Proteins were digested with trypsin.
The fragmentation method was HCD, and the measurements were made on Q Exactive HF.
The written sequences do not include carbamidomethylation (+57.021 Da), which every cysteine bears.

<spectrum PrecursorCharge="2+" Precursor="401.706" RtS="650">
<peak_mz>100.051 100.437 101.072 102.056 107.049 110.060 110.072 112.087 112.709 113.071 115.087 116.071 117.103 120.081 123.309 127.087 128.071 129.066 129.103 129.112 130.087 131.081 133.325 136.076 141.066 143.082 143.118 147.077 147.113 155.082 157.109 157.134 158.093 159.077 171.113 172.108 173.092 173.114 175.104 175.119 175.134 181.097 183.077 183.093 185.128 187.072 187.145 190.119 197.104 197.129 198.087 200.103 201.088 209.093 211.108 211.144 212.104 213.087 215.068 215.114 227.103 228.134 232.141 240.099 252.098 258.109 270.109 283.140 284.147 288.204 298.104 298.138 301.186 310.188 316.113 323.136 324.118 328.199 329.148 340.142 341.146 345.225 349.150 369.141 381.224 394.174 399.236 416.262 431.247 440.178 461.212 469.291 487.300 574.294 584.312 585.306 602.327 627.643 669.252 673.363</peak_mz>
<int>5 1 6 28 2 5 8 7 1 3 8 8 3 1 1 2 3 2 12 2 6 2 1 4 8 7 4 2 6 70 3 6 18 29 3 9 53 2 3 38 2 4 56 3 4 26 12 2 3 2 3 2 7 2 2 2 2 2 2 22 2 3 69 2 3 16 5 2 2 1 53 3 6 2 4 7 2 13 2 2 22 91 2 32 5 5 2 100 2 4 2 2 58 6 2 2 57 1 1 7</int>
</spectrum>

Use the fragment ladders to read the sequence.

Neutral mass 801.397 Da (precursor m/z 401.706, 2+).

The y-ion series, read from the C-terminus, with a start of 19.018 (water plus a proton):
y1 175.119: +156.101 = R
y2 232.141: +57.022 = G
y3 345.225: +113.084 = L/I
y4 416.262: +71.037 = A
y5 487.300: +71.038 = A
y6 602.327: +115.027 = D
y7 673.363: +71.036 = A
Going from the last y ion to the whole peptide (MH+): 129.04 = E

Here is the b series, read from the N-terminus and starting from a proton (1.007):
b2 201.088: +200.081 = a gap, perhaps A + E
b3 316.113: +115.025 = D

Answer: the peptide is EADAALGR, with calculated mass 801.398 Da. The masses do not tell L from I, so that choice is not read from the ladders.

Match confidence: 0.99
Fragment matches: 416.26 = y4, 345.23 = y3, 232.14 = y2, 487.30 = y5, 602.33 = y6, 183.08 = b2-H2O, 173.09 = a2, 298.10 = b3-H2O, 175.12 = y1, 369.14 = b4-H2O, 159.08 = AD-CO internal, 102.06 = a1, 187.07 = AD internal, 215.11 = y2-NH3, 158.09 = y1-NH3, 258.11 = ADA internal, 328.20 = y3-NH3, 115.09 = AA-CO internal, 201.09 = b2, 673.36 = y7, 112.09 = R-NH3 immonium, 143.08 = AA internal, 157.13 = AL-CO internal, 143.12 = LG-CO internal, 185.13 = AL internal, 440.18 = b5-H2O, 316.11 = b3, 171.11 = LG internal, 157.11 = y1-H2O, 585.31 = y6-NH3, 399.24 = y4-NH3, 584.31 = y6-H2O, 329.15 = ADAA internal